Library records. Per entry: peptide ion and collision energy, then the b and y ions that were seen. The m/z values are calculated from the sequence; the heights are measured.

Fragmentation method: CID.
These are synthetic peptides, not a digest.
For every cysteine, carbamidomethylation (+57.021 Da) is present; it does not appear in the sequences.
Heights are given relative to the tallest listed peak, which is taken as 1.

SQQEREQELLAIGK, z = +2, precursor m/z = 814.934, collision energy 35
(1312.649 1.000) b(11)+
(1425.733 0.941) b(12)+
(1241.612 0.728) b(10)+
(656.828 0.517) b(11)++
(564.768 0.492) b(9)++
(621.310 0.423) b(10)++
(1128.528 0.421) b(9)+
(1015.444 0.400) b(8)+
(388.255 0.386) y(4)+
(317.218 0.280) y(3)+
(614.424 0.250) y(6)+
(1482.755 0.226) b(13)+
(501.340 0.176) y(5)+
(629.300 0.170) b(5)+
(508.226 0.170) b(8)++
(886.401 0.156) b(7)+
(758.343 0.141) b(6)+
(871.525 0.083) y(8)+
(1156.668 0.079) y(10)+
(1000.567 0.070) y(9)+
(1285.711 0.069) y(11)+
(743.466 0.068) y(7)+
(771.418 0.061) y(13)++
(643.359 0.054) y(11)++
(741.881 0.048) b(13)++
(473.199 0.043) b(4)+
(713.370 0.040) b(12)++
(707.388 0.031) y(12)++
(443.704 0.023) b(7)++
(344.156 0.022) b(3)+
(1413.770 0.012) y(12)+
(436.266 0.011) y(8)++
(372.237 0.011) y(7)++

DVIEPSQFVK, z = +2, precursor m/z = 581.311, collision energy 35
(705.393 1.000) y(6)+
(474.263 0.635) y(8)++
(834.436 0.503) y(7)+
(457.229 0.392) b(4)+
(947.520 0.249) y(8)+
(328.187 0.210) b(3)+
(215.103 0.184) b(2)+
(1015.509 0.070) b(9)+
(353.200 0.046) y(6)++
(393.250 0.022) y(3)+
(769.373 0.015) b(7)+
(608.340 0.012) y(5)+
(916.441 0.010) b(8)+
(554.282 0.008) b(5)+
(246.181 0.008) y(2)+
(417.721 0.006) y(7)++
(523.798 0.006) y(9)++
(521.308 0.006) y(4)+
(641.314 0.004) b(6)+
(304.674 0.001) y(5)++

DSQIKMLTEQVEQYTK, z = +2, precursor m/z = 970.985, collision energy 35
(1369.667 1.000) y(11)+
(913.472 0.970) y(15)++
(1125.542 0.710) y(9)+
(1238.626 0.666) y(10)+
(1497.762 0.370) y(12)+
(1024.495 0.279) y(8)+
(816.428 0.279) b(7)+
(749.385 0.254) y(12)++
(703.344 0.244) b(6)+
(895.452 0.227) y(7)+
(668.325 0.187) y(5)+
(1402.688 0.164) b(12)+
(444.209 0.160) b(4)+
(1530.747 0.128) b(13)+
(685.337 0.127) y(11)++
(805.927 0.122) y(13)++
(767.393 0.115) y(6)+
(1273.646 0.115) b(11)+
(539.282 0.109) y(4)+
(917.476 0.103) b(8)+
(331.125 0.098) b(3)+
(1046.519 0.094) b(9)+
(411.224 0.092) y(3)+
(869.956 0.074) y(14)++
(897.933 0.070) b(15)++
(847.409 0.067) b(14)++
(1174.577 0.060) b(10)+
(1693.810 0.058) b(14)+
(1610.846 0.041) y(13)+
(1794.858 0.041) b(15)+
(572.304 0.029) b(5)+
(765.877 0.022) b(13)++
(637.326 0.022) b(11)++
(563.275 0.008) y(9)++
(459.242 0.004) b(8)++
(1738.904 0.001) y(14)+

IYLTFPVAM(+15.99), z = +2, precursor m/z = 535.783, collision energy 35
(433.212 1.000) y(4)+
(638.355 0.753) b(5)+
(580.280 0.145) y(5)+
(491.286 0.105) b(4)+
(237.090 0.065) y(2)+
(834.476 0.057) b(7)+
(681.328 0.056) y(6)+
(905.513 0.050) b(8)+
(794.412 0.047) y(7)+
(277.155 0.041) b(2)+
(166.053 0.033) y(1)+
(390.239 0.029) b(3)+
(336.159 0.011) y(3)+
(735.408 0.011) b(6)+
(957.475 0.004) y(8)+

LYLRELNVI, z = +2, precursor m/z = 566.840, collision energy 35
(501.293 1.000) b(8)++
(902.509 0.737) b(7)+
(856.525 0.412) y(7)+
(788.466 0.373) b(6)+
(231.170 0.352) y(2)+
(1001.578 0.271) b(8)+
(510.298 0.227) y(8)++
(277.155 0.221) b(2)+
(546.340 0.156) b(4)+
(345.213 0.140) y(3)+
(458.297 0.128) y(4)+
(743.441 0.102) y(6)+
(675.382 0.064) b(5)+
(390.239 0.055) b(3)+
(428.766 0.053) y(7)++
(394.737 0.051) b(6)++
(338.195 0.038) b(5)++
(1019.588 0.034) y(8)+
(587.340 0.014) y(5)+

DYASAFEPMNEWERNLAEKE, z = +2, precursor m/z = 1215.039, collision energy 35
(1157.526 1.000) y(19)++
(1645.764 0.909) y(13)+
(859.463 0.213) y(7)+
(823.386 0.207) y(13)++
(1040.476 0.180) y(17)++
(1174.585 0.179) y(9)+
(961.441 0.150) y(15)++
(1774.807 0.149) y(14)+
(996.960 0.121) y(16)++
(1953.844 0.109) b(16)+
(988.506 0.098) y(8)+
(1417.671 0.090) y(11)+
(1075.994 0.080) y(18)++
(784.315 0.072) b(7)+
(1303.628 0.069) y(10)+
(1921.875 0.059) y(15)+
(476.235 0.042) y(4)+
(655.272 0.040) b(6)+
(1726.717 0.039) b(14)+
(1548.711 0.036) y(12)+
(1840.760 0.035) b(15)+
(977.425 0.033) b(16)++
(1255.494 0.032) b(11)+
(703.362 0.029) y(6)+
(1570.615 0.025) b(13)+
(589.319 0.025) y(5)+
(405.198 0.024) y(3)+
(1012.408 0.023) b(9)+
(1012.944 0.023) b(17)++
(508.204 0.021) b(5)+
(1992.912 0.016) y(16)+
(1126.451 0.016) b(10)+
(1441.573 0.014) b(12)+
(920.883 0.012) b(15)++
(881.368 0.010) b(8)+
(437.167 0.008) b(4)+
(863.862 0.008) b(14)++
(652.318 0.007) y(10)++
(709.339 0.006) y(11)++
(350.135 0.006) b(3)+

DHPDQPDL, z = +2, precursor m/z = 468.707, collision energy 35
(593.231 1.000) b(5)+
(344.182 0.621) y(3)+
(805.311 0.501) b(7)+
(403.159 0.411) b(7)++
(345.646 0.136) b(6)++
(253.093 0.040) b(2)+
(690.284 0.031) b(6)+
(684.320 0.027) y(6)+
(247.129 0.024) y(2)+
(411.193 0.018) y(7)++
(472.240 0.006) y(4)+
(297.119 0.005) b(5)++
(132.102 0.004) y(1)+
(587.267 0.004) y(5)+
(821.379 0.004) y(7)+
(350.146 0.003) b(3)+
(233.090 0.001) b(4)++
(465.173 0.001) b(4)+

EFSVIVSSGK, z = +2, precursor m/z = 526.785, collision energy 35
(590.351 1.000) y(6)+
(477.267 0.756) y(5)+
(378.198 0.682) y(4)+
(776.451 0.181) y(8)+
(291.166 0.100) y(3)+
(689.419 0.067) y(7)+
(277.118 0.051) b(2)+
(388.729 0.035) y(8)++
(463.219 0.029) b(4)+
(576.303 0.023) b(5)+
(675.371 0.022) b(6)+
(204.134 0.017) y(2)+
(762.403 0.014) b(7)+
(364.150 0.012) b(3)+
(462.263 0.008) y(9)++
(849.435 0.003) b(8)+
(345.213 0.003) y(7)++
(906.457 0.002) b(9)+
(923.520 0.002) y(9)+

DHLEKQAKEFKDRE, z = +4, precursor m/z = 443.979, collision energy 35
(347.680 1.000) y(5)++
(507.607 0.931) y(12)+++
(540.278 0.293) b(9)++
(419.188 0.271) y(3)+
(426.898 0.268) y(10)+++
(511.767 0.265) y(8)++
(253.093 0.249) b(2)+
(411.709 0.200) b(7)++
(412.201 0.200) y(6)++
(495.220 0.144) b(4)+
(366.177 0.104) b(3)+
(476.248 0.101) y(7)++
(575.796 0.101) y(9)++
(384.200 0.092) y(9)+++
(469.912 0.076) y(11)+++
(639.844 0.073) y(10)++
(623.315 0.067) b(5)+
(304.162 0.064) y(2)+
(547.283 0.063) y(4)+
(542.618 0.058) b(13)+++
(274.145 0.038) y(4)++
(694.352 0.038) y(5)+
(452.242 0.028) b(11)+++
(823.394 0.027) y(6)+
(490.584 0.024) b(12)+++
(553.293 0.018) y(13)+++
(376.190 0.016) b(6)++
(704.365 0.016) y(11)++
(409.544 0.015) b(10)+++
(613.812 0.014) b(10)++
(148.060 0.010) y(1)+
(251.129 0.010) b(6)+++
(312.161 0.009) b(5)++
(341.514 0.007) y(8)+++
(822.410 0.006) b(7)+
(951.489 0.006) y(7)+
(829.436 0.005) y(13)++
(360.521 0.004) b(9)+++
(275.136 0.004) y(6)+++
(735.373 0.002) b(12)++
(183.099 0.002) y(4)+++
(317.507 0.002) b(8)+++
(317.835 0.002) y(7)+++
(813.423 0.002) b(13)++
(232.122 0.002) y(5)+++
(751.373 0.001) b(6)+
(210.098 0.001) y(3)++
(1022.527 0.001) y(8)+
(760.907 0.001) y(12)++
(248.114 0.001) b(4)++
(950.505 0.001) b(8)+

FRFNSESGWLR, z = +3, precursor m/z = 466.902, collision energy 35
(618.336 1.000) y(5)+
(531.304 0.685) y(4)+
(434.701 0.573) b(7)++
(391.185 0.544) b(6)++
(309.672 0.393) y(5)++
(474.282 0.312) y(3)+
(288.203 0.217) y(2)+
(781.363 0.197) b(6)+
(548.265 0.135) y(9)++
(565.288 0.133) b(4)+
(417.709 0.128) y(7)++
(304.177 0.114) b(2)+
(652.320 0.086) b(5)+
(326.664 0.084) b(5)++
(451.245 0.080) b(3)+
(612.793 0.072) b(10)++
(556.251 0.071) b(9)++
(175.119 0.069) y(1)+
(374.193 0.064) y(6)++
(266.156 0.062) y(4)++
(747.378 0.044) y(6)+
(237.645 0.037) y(3)++
(868.395 0.025) b(7)+
(925.416 0.020) b(8)+
(283.148 0.016) b(4)++
(834.410 0.016) y(7)+
(226.126 0.005) b(3)++
(1095.522 0.001) y(9)+
(948.453 0.001) y(8)+

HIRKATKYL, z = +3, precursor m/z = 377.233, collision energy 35
(362.224 1.000) y(6)++
(418.267 0.612) b(7)++
(499.798 0.446) b(8)++
(496.816 0.339) y(8)++
(295.165 0.146) y(2)+
(440.274 0.112) y(7)++
(132.102 0.086) y(1)+
(251.150 0.043) b(2)+
(354.219 0.036) b(6)++
(268.177 0.032) b(4)++
(204.129 0.029) b(3)++
(126.079 0.023) b(2)++
(423.260 0.021) y(3)+
(535.346 0.021) b(4)+
(303.695 0.019) b(5)++
(212.134 0.018) y(3)++
(595.345 0.017) y(5)+
(524.308 0.015) y(4)+
(298.176 0.013) y(5)++
(723.440 0.012) y(6)+
(407.251 0.011) b(3)+
(606.383 0.011) b(5)+
(707.431 0.008) b(6)+
(879.541 0.002) y(7)+
(835.526 0.002) b(7)+